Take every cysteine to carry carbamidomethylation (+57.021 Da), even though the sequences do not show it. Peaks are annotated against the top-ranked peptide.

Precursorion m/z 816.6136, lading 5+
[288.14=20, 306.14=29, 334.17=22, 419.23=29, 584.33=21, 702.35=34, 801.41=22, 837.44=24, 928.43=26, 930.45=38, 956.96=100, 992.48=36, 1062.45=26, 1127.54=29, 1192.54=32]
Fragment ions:
b3+ 334.17
y18++ 956.96
y19++ 992.48
y10+ 1127.54
First choice: VYATYTQEQVDKIVAAMALAGSEASLQLAKEAHEETGR
Reliability: 60%
Precursor neutral mass: 4078.032 Da

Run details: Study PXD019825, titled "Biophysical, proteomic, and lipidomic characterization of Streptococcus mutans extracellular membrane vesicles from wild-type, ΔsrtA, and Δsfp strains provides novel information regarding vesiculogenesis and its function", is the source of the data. Taxon: Streptococcus mutans serotype C. Recorded for this sample: material: cytoplasmic membrane; medium: Terleckyj defined medium; genotype: sfp deletion. Digestion protease: trypsin. Run on Q Exactive HF.